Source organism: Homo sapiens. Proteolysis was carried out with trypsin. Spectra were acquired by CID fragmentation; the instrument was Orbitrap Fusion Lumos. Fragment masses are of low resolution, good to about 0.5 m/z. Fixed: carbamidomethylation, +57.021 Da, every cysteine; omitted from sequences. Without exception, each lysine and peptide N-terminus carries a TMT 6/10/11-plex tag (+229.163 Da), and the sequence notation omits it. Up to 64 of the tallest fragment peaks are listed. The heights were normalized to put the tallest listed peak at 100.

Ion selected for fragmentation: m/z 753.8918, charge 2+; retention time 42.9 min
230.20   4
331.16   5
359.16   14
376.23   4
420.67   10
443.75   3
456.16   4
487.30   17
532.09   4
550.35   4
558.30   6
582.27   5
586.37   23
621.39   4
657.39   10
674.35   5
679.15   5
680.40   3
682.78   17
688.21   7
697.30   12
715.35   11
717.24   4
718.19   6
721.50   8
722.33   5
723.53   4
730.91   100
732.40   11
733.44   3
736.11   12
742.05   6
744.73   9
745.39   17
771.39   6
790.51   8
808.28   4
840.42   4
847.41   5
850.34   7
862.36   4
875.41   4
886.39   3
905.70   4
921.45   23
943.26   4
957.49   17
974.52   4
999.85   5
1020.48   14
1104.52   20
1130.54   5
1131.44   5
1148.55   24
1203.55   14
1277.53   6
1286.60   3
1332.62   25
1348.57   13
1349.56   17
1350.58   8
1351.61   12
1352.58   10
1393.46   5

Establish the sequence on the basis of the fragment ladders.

In neutral form, the 2+ precursor at m/z 753.8918 has a mass of 1505.769 Da.

y series read C-terminus first; origin at water plus a proton (19.018):
y? 550.35: +531.33 = a stretch that the mass alone does not identify
y? 621.39: +71.04 = A
y? 850.34: +228.95 = tentatively D + N, or Q + T, order unknown
y? 921.45: +71.11 = A
y? 1020.48: +99.03 = V
y? 1148.55: +128.07 = Q
MH+ minus the last y ion: 358.23 = E with the terminal +229.16

Here is the b series, read from the N-terminus and starting from a proton (1.007):
b1 359.16: +358.15 = E with the terminal +229.16
b2 487.30: +128.14 = Q
b3 586.37: +99.07 = V
b4 657.39: +71.02 = A
b5 771.39: +114.00 = N
b6 886.39: +115.00 = possibly D
b7 957.49: +71.10 = A
b8 1104.52: +147.03 = F
b9 1203.55: +99.03 = V
b10 1332.62: +129.07 = E
Remainder from the last b ion to MH+ minus water: 156.15 = R

Result: EQVAN[gap 115.00]AFVER, incomplete where a mass is shown.

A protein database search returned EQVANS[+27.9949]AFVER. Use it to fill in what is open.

S[+27.9949] accounts for the 115.00 gap (calc. 115.027).
Peptide mass: 1505.768 Da (calculated).

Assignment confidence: 90%
Peak assignments: 331.16 -> a1+, 359.16 -> b1+, 487.30 -> b2+, 550.35 -> y4+, 558.30 -> a3+, 586.37 -> b3+, 621.39 -> y5+, 657.39 -> b4+, 744.73 -> parent-H2O++, 771.39 -> b5+, 850.34 -> y7+, 886.39 -> b6+, 921.45 -> y8+, 957.49 -> b7+, 1020.48 -> y9+, 1104.52 -> b8+, 1130.54 -> y10-H2O+, 1131.44 -> y10-NH3+, 1148.55 -> y10+, 1203.55 -> b9+, 1332.62 -> b10+